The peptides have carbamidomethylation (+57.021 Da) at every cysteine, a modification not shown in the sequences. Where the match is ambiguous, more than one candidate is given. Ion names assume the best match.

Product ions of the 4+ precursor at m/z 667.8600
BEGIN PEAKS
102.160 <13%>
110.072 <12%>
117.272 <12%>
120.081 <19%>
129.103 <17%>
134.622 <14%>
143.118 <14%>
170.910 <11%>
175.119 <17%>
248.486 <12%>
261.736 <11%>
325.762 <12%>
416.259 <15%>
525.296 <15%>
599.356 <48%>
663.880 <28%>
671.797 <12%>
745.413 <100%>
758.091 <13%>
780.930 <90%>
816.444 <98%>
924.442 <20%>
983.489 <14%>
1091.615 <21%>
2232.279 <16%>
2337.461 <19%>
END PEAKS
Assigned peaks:
110.072: imm H
175.119: y1
416.259: y4
599.356: y11 2+
663.880: y12 2+
745.413: y13 2+
780.930: y14 2+
816.444: y15 2+
924.442: b8
983.489: b17-H2O 2+
Rank 1: KHEAIETDIAAYEERVQAVVAVAR [0.90]
Chemical formula: C116H190N34O38
Calculated monoisotopic mass: 2667.3980 Da
Explained intensity: 66%
Cleavages seen: 8 of 23
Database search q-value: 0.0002
Order not shown by the fragments: K1-D8, E14-V20, A21-A23

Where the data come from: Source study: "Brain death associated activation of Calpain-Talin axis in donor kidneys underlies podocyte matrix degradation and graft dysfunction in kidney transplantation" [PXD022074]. Organism(s): Homo sapiens. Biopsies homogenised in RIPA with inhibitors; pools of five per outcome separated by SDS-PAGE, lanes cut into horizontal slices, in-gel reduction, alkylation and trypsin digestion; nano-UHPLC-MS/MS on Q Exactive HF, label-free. Sample details: run type: fraction series; material: kidney cortex biopsy, pooled; fraction: gel slice 04. The proteins were cleaved with trypsin. The data come from Q Exactive HF.